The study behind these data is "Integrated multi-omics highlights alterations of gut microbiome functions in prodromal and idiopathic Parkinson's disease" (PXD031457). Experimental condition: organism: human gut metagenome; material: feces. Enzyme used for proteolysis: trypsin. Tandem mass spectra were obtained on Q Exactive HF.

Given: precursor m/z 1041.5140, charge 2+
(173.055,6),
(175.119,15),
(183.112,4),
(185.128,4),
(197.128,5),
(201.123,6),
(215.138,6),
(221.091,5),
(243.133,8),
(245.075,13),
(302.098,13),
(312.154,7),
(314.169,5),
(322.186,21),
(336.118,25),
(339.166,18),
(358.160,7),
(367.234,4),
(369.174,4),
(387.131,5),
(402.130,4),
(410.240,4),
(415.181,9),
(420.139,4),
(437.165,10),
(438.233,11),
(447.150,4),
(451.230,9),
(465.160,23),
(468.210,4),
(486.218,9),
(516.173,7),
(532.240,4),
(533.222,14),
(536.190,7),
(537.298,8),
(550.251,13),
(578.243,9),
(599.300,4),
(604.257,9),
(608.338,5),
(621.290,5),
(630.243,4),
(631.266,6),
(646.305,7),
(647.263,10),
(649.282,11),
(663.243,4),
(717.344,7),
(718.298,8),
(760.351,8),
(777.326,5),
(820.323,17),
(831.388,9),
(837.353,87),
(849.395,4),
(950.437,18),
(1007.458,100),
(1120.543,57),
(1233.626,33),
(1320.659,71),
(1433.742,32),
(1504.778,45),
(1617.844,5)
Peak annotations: 175.119 -> y1 +R | 322.186 -> y2 +F | 451.230 -> y3 +E | 837.353 -> y6 +PC(cam)E | 950.437 -> y7 +L | 1007.458 -> y8 +G | 1120.543 -> y9 +L | 1233.626 -> y10 +L | 1320.659 -> y11 +S | 1433.742 -> y12 +L | 1504.778 -> y13 +A | 221.091 -> b2 +YG | 336.118 -> b3 +D | 465.160 -> b4 +E | 578.243 -> b5 +I | 649.282 -> b6 +A | 849.395 -> b8 +LS | 820.323 -> y6-NH3 | 447.150 -> b4-H2O | 631.266 -> b6-H2O | 831.388 -> b8-H2O | 437.165 -> a4 | 550.251 -> a5 | 621.290 -> a6 | 173.055 -> internal GD | 183.112 -> internal LS-H2O | 185.128 -> internal IA | 201.123 -> internal LS | 215.138 -> internal EI-CO | 243.133 -> internal EI | 245.075 -> internal DE | 302.098 -> internal GDE | 314.169 -> internal EIA | 358.160 -> internal DEI | 387.131 -> internal PC(cam)E | 415.181 -> internal GDEI | 516.173 -> internal PC(cam)EE | 663.243 -> internal PC(cam)EEF
Likeliest peptide: YGDEIALSLLGLPC(cam)EEFR
Certainty: 99%
Close rivals: nothing close
Mods: carbamidomethylation on C14; Formula: C93H144N22O30S; Theoretical neutral mass: 2081.0139 Da; Precursor error: -0.2 ppm; Matched intensity: 80%; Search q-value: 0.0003; Residues whose order the peaks leave open: Y1-G2, P13-E15